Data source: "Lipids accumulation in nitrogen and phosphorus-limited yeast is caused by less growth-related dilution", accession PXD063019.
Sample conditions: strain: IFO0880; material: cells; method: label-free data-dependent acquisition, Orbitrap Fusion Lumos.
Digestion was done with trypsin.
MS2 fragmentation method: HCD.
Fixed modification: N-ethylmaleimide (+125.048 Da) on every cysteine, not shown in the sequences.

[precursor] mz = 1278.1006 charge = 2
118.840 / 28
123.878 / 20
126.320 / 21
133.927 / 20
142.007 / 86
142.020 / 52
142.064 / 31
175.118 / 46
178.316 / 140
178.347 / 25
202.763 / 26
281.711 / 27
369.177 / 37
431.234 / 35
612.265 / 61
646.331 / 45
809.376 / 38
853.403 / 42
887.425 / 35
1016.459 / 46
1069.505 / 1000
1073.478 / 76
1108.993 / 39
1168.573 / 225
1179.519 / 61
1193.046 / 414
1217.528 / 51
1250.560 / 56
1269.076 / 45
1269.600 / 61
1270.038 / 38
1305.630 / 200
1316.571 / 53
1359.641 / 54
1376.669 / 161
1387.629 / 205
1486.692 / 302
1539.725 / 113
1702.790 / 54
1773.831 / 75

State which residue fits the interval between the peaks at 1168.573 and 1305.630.
A difference of 137.057 is observed; it matches histidine (H), residue mass 137.059.

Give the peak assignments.
| m/z | ion |
|---|---|
| 175.118 | y1 |
| 369.177 | int. PAAE |
| 431.234 | y4 |
| 612.265 | int. PAAEQD |
| 646.331 | y6 |
| 809.376 | y7 |
| 853.403 | b9 |
| 887.425 | y15++ |
| 1016.459 | b10 |
| 1069.505 | y9 |
| 1073.478 | y18++ |
| 1108.993 | y19++ |
| 1168.573 | y10 |
| 1179.519 | b11 |
| 1193.046 | y21++ |
| 1250.560 | b12 |
| 1269.076 | prec-H2O++ |
| 1269.600 | prec-NH3++ |
| 1305.630 | y11 |
| 1359.641 | y12-NH3 |
| 1376.669 | y12 |
| 1387.629 | b13 |
| 1486.692 | b14 |
| 1539.725 | y13 |
| 1702.790 | y14 |
| 1773.831 | y15 |

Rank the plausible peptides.
VAPAAEQDAYYAHVPYYQSQGAR
Probability: 99%